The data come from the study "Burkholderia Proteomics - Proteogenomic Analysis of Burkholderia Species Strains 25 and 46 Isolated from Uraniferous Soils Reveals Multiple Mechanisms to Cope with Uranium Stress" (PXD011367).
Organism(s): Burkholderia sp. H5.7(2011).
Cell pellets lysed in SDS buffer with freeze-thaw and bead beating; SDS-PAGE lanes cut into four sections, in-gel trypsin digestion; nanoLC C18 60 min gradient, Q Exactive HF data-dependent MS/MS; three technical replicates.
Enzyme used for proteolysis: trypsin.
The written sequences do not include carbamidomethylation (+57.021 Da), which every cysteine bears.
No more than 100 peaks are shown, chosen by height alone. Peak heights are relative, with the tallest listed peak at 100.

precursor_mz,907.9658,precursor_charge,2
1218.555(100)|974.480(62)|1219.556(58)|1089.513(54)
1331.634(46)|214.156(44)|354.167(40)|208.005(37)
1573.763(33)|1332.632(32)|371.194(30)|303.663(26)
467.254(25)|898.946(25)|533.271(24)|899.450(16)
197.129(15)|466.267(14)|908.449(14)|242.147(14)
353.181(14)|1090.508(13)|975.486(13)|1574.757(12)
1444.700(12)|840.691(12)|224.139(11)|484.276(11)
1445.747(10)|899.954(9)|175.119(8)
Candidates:
#1 QIELIEDGGEVVQETR [firm, 99%]
Modifications: none | Theoretical neutral mass: 1813.9058 Da | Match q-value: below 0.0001
Fragment assignments: 1218.555 (y11) | 974.480 (y9) | 1219.556 (y11 M+1) | 1089.513 (y10) | 1331.634 (y12) | 214.156 (a2) | 354.167 (b3-17) | 1573.763 (y14) | 1332.632 (y12 M+1) | 371.194 (b3) | 467.254 (b4-17) | 898.946 (prec-18^2) | 533.271 (y4) | 899.450 (prec-18^2 M+1) | 466.267 (b4-18) | 242.147 (b2) | 353.181 (b3-18) | 1090.508 (y10 M+1) | 975.486 (y9 M+1) | 1574.757 (y14 M+1) | 1444.700 (y13) | 224.139 (b2-18) | 484.276 (b4) | 899.954 (prec-18^2 M+2) | 175.119 (y1)